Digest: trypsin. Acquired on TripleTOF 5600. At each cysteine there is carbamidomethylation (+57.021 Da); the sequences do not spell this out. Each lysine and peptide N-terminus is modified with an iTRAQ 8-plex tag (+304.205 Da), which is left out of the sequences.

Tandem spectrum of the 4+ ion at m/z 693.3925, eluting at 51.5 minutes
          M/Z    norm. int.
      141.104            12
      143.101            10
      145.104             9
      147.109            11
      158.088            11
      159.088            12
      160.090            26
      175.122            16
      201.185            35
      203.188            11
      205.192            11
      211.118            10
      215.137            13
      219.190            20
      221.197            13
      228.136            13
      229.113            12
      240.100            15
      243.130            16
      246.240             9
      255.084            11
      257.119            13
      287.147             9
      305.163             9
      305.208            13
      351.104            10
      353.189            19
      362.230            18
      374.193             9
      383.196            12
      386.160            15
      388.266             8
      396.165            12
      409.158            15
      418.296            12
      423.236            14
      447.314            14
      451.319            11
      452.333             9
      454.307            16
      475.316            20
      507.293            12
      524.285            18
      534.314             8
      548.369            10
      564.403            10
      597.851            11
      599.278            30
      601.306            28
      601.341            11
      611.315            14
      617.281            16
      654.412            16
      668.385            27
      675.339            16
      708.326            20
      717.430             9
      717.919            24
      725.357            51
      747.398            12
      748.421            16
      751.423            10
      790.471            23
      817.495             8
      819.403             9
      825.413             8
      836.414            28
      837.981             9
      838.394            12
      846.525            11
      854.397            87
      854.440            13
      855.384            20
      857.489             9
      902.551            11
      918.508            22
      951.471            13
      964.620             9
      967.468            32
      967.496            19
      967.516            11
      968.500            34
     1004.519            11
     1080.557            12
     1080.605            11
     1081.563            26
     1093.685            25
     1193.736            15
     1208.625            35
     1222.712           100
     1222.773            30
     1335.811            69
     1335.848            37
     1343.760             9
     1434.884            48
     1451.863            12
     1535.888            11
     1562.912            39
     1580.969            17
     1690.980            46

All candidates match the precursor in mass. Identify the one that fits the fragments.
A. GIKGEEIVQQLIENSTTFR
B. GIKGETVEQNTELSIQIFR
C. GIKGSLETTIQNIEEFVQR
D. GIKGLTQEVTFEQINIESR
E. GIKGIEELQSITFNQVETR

The answer is GIKGEEIVQQLIENSTTFR, option A. The b and y ions that match come to 19 for A, 5 for B, 4 for C, 4 for D and 5 for E.

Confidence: 99%
Fragment matches: 175.122 [y1 +R], 423.236 [y3 +TF], 524.285 [y4 +T], 611.315 [y5 +S], 725.357 [y6 +N], 854.397 [y7 +E], 967.496 [y8 +I], 1080.557 [y9 +L], 1208.625 [y10 +Q], 362.230 [b1 +G], 475.316 [b2 +I], 454.307 [b3^2 +K], 1093.685 [b5 +GE], 1222.712 [b6 +E], 1335.811 [b7 +I], 1434.884 [b8 +V], 1562.912 [b9 +Q], 1690.980 [b10 +Q], 902.551 [b11^2 +L], 305.163 [y2-17], 708.326 [y6-17]